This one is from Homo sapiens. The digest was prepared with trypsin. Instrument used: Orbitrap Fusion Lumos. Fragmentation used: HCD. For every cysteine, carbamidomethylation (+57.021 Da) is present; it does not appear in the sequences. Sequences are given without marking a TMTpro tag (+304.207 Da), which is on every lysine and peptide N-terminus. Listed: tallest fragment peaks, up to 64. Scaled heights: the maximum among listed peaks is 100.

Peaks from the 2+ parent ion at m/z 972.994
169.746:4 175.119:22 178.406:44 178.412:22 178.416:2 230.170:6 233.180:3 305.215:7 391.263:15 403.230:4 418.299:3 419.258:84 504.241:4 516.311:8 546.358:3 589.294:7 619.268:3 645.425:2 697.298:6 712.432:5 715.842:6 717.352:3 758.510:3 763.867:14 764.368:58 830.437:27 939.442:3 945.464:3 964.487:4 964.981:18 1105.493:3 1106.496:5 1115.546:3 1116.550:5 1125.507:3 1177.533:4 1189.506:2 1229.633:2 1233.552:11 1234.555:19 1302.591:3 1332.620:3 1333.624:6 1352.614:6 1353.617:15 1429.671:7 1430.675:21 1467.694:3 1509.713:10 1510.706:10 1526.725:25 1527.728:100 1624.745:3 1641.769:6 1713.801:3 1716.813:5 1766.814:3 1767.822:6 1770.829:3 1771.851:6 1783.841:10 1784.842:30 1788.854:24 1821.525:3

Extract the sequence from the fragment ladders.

A neutral mass of 1943.973 Da follows from the precursor at m/z 972.994 with charge 2+.

The y ladder begins at 19.018 (water plus a proton) and is read from the C-terminus:
y1 175.119: +156.101 = R
y3 403.230: +228.111 = a gap (could be D + L/I, or E + V, or M + P, in either order)
y ion 589.294: +186.064 = a gap (could be W, or A + D, or E + G, in either order)
y ion 717.352: +128.058 = Q
y ion 830.437: +113.085 = L/I
y ion 945.464: +115.027 = D
y ion 1105.493: +160.029 = C(+57.02)
y ion 1233.552: +128.059 = a gap (could be Q, or A + G, in either order)
y ion 1332.620: +99.068 = V
y ion 1429.671: +97.051 = P
y ion 1526.725: +97.054 = P
Interval from the last y ion to the full peptide (MH+): 418.26 = N with the terminal +304.21

b ladder from the N-terminus, baseline proton = 1.007:
b1 419.258: +418.251 = N with the terminal +304.21
b2 516.311: +97.053 = P
b4 712.432: +196.121 = a gap (could be P + V, in either order)
b ion 1115.546: +403.114 = a stretch that the mass alone does not identify

That gives NPPV(128.059 Da)CDLQ(186.064 Da)(228.111 Da)R; these steps do not settle the rest. L = Leu or Ile.

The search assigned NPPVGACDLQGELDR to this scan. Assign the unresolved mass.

128.059: GA, 128.059 by calculation
186.064: GE, 186.064 by calculation
228.111: LD, 228.111 by calculation
The whole peptide comes to 1943.970 Da, against 1943.973 measured.

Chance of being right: 0.99
Annotated peaks:
y1 175.12
tag ion 305.22
a1 391.26
y3 403.23
b1 419.26
b2 516.31
y5 589.29
b4 712.43
y6 717.35
y14^2 763.87
y7 830.44
y8 945.46
prec-NH3^2 964.49
y9 1105.49
b8 1115.55
y11 1233.55
y12 1332.62
y13 1429.67
y14-NH3 1509.71
y14-NH3 M+1 1510.71
y14 1526.73